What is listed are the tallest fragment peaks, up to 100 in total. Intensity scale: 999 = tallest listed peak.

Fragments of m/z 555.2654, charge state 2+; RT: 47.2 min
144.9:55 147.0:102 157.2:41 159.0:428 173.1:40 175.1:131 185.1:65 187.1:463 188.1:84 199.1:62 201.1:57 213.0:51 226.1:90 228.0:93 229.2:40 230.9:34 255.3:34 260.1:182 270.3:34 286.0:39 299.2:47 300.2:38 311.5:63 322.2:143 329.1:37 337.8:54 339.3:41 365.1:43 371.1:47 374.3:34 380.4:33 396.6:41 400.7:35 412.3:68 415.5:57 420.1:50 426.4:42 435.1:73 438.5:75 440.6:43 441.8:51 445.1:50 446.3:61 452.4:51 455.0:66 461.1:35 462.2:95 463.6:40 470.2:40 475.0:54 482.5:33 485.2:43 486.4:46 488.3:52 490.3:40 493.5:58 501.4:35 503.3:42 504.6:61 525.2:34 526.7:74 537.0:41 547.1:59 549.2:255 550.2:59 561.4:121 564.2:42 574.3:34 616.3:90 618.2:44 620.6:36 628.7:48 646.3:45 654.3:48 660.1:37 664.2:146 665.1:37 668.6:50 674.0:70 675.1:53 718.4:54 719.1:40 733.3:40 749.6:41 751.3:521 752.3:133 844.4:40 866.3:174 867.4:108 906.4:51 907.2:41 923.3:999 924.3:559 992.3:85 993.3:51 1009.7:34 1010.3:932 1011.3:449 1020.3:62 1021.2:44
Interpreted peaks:
* 175.1 = y1 +R
* 322.2 = y2 +F
* 549.2 = y4 +NL
* 664.2 = y5 +D
* 751.3 = y6 +S
* 866.3 = y7 +D
* 923.3 = y8 +G
* 462.2 = y8^2
* 1010.3 = y9 +S
* 187.1 = b2 +VS
* 646.3 = y5-18
* 733.3 = y6-18
* 992.3 = y9-18
* 226.1 = b3-18
* 159.0 = a2
* 550.2 = y4+i
* 665.1 = y5+i
* 752.3 = y6+i
* 867.4 = y7+i
* 924.3 = y8+i
* 1011.3 = y9+i
Possible identities:
  VSGDSDNLFR (confidence 0.99)
Calculated mass: 1108.5149 Da | Cleavages seen: 8 of 9 | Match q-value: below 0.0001 | Protein: SLH domain-containing protein (HMPREF0389_00223, D6GRL7) | Observed mass: 1108.516 Da | Residues whose order the peaks leave open: N7-L8

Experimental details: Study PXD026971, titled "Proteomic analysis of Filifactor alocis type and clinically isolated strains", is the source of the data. Sample origin: Filifactor alocis. Recorded for this sample: material: cells; medium: fastidious anaerobe agar; time: 3 days; extract: tryptic digest (PreOmics iST). enzyme=trypsin. The instrument was Orbitrap Fusion, and the fragmentation method was HCD. Low-resolution MS/MS; allow 0.5 m/z on fragment masses.